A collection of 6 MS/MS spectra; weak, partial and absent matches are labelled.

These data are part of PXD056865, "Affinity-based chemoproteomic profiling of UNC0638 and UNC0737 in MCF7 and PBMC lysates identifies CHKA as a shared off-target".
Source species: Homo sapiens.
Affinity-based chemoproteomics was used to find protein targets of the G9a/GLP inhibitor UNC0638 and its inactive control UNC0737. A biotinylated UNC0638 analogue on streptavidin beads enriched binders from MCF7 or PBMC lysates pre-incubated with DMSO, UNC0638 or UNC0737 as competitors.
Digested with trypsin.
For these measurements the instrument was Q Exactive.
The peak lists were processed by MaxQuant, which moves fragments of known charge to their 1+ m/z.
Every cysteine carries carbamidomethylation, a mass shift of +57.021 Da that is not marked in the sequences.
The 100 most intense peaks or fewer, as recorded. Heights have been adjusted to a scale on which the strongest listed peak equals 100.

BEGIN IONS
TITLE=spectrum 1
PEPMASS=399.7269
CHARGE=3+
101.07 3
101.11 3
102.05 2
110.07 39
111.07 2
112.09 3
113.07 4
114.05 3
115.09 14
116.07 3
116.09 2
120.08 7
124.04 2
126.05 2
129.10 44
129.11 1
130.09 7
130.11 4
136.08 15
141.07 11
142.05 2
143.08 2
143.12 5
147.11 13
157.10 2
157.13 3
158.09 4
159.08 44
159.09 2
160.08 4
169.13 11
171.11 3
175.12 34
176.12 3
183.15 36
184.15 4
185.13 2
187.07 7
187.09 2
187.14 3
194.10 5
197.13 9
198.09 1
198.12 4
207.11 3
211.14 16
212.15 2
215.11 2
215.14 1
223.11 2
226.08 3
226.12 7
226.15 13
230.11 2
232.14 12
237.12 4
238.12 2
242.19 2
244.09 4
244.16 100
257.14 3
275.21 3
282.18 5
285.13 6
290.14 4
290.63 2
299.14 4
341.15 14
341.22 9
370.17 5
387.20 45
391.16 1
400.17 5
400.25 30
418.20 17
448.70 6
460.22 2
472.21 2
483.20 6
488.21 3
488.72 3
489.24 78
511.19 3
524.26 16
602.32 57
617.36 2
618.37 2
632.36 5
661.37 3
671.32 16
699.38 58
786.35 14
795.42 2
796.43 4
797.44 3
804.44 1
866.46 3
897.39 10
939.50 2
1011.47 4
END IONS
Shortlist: no reliable match

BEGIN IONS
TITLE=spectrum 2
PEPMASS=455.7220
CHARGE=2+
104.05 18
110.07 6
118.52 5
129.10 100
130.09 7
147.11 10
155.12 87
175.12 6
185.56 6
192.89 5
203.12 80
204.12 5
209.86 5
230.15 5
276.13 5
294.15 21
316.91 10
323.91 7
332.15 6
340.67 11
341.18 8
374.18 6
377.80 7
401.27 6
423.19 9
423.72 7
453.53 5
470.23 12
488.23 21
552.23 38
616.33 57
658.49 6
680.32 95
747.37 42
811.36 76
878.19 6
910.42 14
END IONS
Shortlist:
1. VMKEEM(+15.99)K - 98%
Interpreted peaks:
ion	m/z
M immonium	104.05
y1-H2O	129.10
y1-NH3	130.09
y1	147.11
a2	203.12
a2 isotope	204.12
y2-CH4SO	230.15
y2-H2O	276.13
y2	294.15
y5-NH3²⁺	332.15
y5²⁺	340.67
y3	423.19
p-CH4SO²⁺	423.72
y4-CH4SO	488.23
y4	552.23
y5-CH4SO	616.33
y5	680.32
y6-CH4SO	747.37
y6	811.36

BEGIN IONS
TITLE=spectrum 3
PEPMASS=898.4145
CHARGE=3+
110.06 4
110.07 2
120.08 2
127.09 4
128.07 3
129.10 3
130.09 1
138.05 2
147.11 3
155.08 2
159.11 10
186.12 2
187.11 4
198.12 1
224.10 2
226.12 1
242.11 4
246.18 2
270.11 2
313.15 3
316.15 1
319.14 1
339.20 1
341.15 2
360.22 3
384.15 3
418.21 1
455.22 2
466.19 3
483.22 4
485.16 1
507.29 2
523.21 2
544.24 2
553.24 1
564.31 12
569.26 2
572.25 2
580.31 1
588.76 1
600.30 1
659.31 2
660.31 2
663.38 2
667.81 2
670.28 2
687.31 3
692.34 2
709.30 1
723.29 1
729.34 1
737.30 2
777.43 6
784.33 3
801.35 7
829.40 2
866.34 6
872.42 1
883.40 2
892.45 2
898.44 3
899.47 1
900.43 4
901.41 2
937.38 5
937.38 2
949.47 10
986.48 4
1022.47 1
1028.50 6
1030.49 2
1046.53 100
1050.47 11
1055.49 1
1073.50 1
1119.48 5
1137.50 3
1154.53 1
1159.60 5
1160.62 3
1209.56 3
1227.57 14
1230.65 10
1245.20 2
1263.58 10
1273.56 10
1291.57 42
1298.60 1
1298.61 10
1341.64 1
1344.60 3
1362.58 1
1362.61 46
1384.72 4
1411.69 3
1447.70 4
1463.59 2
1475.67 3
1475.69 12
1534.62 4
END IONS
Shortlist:
1. LMYEHNLQRTACNM(+15.99)TYGSFGGVK - 85%
Interpreted peaks:
ion	m/z
H immonium	110.07
F immonium	120.08
y1-H2O	129.10
y1-NH3	130.09
y1	147.11
y2	246.18
y4	360.22
y5	507.29
b7-H2O	883.40
b7	901.41
b17²⁺	1050.47

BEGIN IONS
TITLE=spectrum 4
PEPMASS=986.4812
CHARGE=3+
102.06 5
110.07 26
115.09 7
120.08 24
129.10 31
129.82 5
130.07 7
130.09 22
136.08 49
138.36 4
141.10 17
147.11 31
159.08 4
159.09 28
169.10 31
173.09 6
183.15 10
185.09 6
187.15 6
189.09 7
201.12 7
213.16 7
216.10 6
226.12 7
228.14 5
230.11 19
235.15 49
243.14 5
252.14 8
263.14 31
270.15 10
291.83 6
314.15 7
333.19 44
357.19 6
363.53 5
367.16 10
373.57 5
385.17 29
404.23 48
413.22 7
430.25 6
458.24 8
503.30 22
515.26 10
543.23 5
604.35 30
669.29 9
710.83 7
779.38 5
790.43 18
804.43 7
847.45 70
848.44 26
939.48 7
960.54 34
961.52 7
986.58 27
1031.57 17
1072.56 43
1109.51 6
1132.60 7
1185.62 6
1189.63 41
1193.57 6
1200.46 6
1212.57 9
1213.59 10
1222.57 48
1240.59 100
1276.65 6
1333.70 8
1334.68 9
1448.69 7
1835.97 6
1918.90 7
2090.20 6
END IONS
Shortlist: no confident match

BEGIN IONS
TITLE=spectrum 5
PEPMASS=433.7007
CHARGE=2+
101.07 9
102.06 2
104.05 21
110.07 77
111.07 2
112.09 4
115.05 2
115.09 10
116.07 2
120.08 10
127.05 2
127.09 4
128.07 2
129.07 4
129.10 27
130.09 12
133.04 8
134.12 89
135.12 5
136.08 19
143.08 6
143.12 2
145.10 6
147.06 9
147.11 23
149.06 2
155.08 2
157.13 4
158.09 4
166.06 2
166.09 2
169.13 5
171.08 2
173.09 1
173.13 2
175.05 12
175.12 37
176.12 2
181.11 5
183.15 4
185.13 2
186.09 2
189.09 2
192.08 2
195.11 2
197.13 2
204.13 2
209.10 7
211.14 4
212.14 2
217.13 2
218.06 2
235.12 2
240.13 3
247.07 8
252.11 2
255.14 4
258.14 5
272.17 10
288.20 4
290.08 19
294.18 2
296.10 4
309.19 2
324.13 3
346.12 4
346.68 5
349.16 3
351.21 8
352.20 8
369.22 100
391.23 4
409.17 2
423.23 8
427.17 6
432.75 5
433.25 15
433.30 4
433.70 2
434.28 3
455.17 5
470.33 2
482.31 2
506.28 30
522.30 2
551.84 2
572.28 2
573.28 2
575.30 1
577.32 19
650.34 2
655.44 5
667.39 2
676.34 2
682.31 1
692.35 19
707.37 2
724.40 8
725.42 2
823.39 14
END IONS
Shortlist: unknown

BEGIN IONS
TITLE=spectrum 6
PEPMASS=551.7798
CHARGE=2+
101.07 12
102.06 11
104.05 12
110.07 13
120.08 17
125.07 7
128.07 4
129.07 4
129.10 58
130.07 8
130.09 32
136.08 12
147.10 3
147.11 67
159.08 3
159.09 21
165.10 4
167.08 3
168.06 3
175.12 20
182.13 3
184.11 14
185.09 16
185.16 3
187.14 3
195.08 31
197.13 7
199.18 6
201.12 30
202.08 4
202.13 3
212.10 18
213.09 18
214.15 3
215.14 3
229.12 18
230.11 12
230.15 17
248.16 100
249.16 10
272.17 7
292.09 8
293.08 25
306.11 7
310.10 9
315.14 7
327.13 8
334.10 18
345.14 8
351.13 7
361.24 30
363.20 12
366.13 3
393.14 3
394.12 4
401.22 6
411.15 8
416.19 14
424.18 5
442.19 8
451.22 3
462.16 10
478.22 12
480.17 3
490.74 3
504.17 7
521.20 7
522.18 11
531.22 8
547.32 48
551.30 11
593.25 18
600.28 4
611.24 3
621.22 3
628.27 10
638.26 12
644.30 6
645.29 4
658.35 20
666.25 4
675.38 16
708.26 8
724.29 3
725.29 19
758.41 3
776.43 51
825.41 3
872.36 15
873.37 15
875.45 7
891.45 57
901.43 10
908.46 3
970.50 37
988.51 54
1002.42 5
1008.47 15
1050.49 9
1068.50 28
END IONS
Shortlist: unidentified